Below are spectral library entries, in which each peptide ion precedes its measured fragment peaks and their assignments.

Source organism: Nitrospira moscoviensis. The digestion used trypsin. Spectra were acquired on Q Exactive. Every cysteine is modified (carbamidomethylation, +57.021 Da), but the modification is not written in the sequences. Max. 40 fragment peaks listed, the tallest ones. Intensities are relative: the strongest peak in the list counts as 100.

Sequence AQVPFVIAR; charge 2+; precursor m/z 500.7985
mz[70.066] = 74 = Imm-P
mz[72.081] = 36 = Imm-V
mz[72.191] = 9
mz[84.045] = 15 = Imm-Q-NH3
mz[84.081] = 17
mz[86.097] = 45 = Imm-L/I
mz[89.071] = 21
mz[102.055] = 6
mz[110.071] = 31
mz[120.080] = 64 = Imm-F
mz[129.102] = 23
mz[130.065] = 6
mz[130.086] = 7
mz[136.075] = 19
mz[147.112] = 10
mz[166.049] = 5
mz[169.133] = 9 = int. VP-CO
mz[175.118] = 14 = y1
mz[183.076] = 31 = b2-NH3
mz[183.148] = 5
mz[197.128] = 5 = int. VP
mz[200.102] = 100 = b2
mz[217.132] = 7 = int. PF-CO
mz[245.127] = 12 = int. PF
mz[249.122] = 8
mz[275.124] = 14
mz[275.170] = 5
mz[277.117] = 7
mz[299.170] = 5 = b3
mz[328.150] = 27
mz[334.149] = 6
mz[344.195] = 11 = int. VPF
mz[346.160] = 15
mz[346.207] = 9
mz[351.717] = 11 = y6++
mz[458.307] = 10 = y4
mz[605.376] = 8 = y5
mz[608.300] = 6
mz[702.426] = 66 = y6
mz[801.495] = 11 = y7
Confidence in the match: 0.99